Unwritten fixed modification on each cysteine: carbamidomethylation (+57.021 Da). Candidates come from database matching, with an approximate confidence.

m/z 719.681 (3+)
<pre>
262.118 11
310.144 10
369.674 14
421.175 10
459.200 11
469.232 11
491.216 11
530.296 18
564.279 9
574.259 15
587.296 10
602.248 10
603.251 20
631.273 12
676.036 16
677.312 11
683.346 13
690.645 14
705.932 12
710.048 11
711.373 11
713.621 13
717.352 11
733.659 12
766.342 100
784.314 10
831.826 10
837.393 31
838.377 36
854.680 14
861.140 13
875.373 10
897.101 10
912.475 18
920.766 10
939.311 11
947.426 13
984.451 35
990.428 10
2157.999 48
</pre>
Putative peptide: IINKEEQGFNFAFQDNSR
Match confidence: 90%
PTMs: none
Share of listed intensity explained: 33%
Backbone bonds with an ion: 6 of 17
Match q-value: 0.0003
From protein: Hydrocephalus-inducing protein (Hydin, Q80W93)
Residues: 4141-4158
Species: Mus musculus
Observed mass: 2156.021 Da
Peak identities:
<pre>
262.118 11 = unknown
310.144 10 = y5^2
369.674 14 = unknown
421.175 10 = unknown
459.200 11 = unknown
469.232 11 = unknown
491.216 11 = y4
530.296 18 = unknown
564.279 9 = unknown
574.259 15 = unknown
587.296 10 = b10^2
602.248 10 = y5-NH3
603.251 20 = unknown
631.273 12 = unknown
676.036 16 = unknown
677.312 11 = unknown
683.346 13 = unknown
690.645 14 = unknown
705.932 12 = unknown
710.048 11 = unknown
711.373 11 = unknown
713.621 13 = unknown
717.352 11 = unknown
733.659 12 = unknown
766.342 100 = y6
784.314 10 = unknown
831.826 10 = unknown
837.393 31 = y7
838.377 36 = unknown
854.680 14 = unknown
861.140 13 = unknown
875.373 10 = unknown
897.101 10 = unknown
912.475 18 = b8
920.766 10 = unknown
939.311 11 = unknown
947.426 13 = unknown
984.451 35 = y8
990.428 10 = unknown
2157.999 48 = unknown
</pre>

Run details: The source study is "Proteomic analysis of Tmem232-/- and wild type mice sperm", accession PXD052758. The sample originates from Mus musculus. Experimental condition: material: sperm from caudal epididymis; time: 8 weeks old; multiplexed genotypes: Tmem232 knockout and wild type. Enzyme: trypsin. Acquired on timsTOF Pro. Fragment peaks have been charge-reduced to 1+ wherever their charge could be determined.